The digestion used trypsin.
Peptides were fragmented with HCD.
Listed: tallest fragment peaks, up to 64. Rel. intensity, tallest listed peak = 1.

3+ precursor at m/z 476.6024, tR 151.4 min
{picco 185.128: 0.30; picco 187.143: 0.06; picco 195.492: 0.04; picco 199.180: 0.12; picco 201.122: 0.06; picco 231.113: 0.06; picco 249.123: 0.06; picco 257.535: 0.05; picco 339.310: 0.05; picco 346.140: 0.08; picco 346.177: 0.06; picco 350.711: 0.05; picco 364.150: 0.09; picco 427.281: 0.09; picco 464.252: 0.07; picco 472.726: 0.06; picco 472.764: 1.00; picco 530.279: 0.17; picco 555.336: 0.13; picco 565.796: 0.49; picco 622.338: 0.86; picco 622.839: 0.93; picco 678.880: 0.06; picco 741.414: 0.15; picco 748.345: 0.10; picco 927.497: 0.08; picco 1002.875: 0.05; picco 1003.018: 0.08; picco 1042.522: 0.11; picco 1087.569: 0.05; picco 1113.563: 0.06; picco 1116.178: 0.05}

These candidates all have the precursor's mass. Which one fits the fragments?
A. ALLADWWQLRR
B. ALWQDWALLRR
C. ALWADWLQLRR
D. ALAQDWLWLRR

Option A, ALLADWWQLRR.

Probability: 0.99
Identified fragments: 185.128 (b2), 427.281 (y3-NH3), 464.252 (y6-NH3++), 472.764 (y6++), 530.279 (y7++), 555.336 (y4-NH3), 565.796 (y8++), 622.338 (y9++), 622.839 (y9++ 13C), 678.880 (y10++), 741.414 (y5-NH3), 927.497 (y6-NH3), 1042.522 (y7-NH3), 1113.563 (y8-NH3)